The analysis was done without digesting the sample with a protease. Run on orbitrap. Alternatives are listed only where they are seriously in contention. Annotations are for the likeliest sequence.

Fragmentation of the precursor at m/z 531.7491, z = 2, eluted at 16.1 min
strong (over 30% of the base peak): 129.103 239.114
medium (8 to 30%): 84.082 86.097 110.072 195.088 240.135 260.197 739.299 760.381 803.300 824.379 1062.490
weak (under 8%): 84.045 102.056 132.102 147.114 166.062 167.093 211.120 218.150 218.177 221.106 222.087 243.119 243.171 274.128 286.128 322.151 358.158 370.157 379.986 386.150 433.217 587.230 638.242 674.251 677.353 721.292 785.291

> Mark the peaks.
mz,ion
84.045,imm(E-H2O)
84.082,imm(K-NH3)
86.097,imm(L/I)
102.056,imm(E)
110.072,imm(H)
132.102,y1
211.120,a2
221.106,b2-H2O
239.114,b2
243.171,y2-NH3
260.197,y2
322.151,b3-CH4SO
358.158,a3
386.150,b3
587.230,b5
674.251,b6
677.353,y6
739.299,b7-CH4SO
760.381,y7-CH4SO
785.291,b7-H2O
803.300,b7
824.379,y7
1062.490,prec

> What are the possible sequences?
THM(+15.99)NSSEKL
Certainty: 99%
Could also be: -

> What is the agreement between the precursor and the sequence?
A theoretical m/z of 531.7479 puts the error at +2.3 ppm.

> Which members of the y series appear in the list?
y1, y2, y6 and y7.

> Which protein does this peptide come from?
Leucine-rich repeat-containing protein 42 (LRRC42, Q9Y546), residues 355 to 363.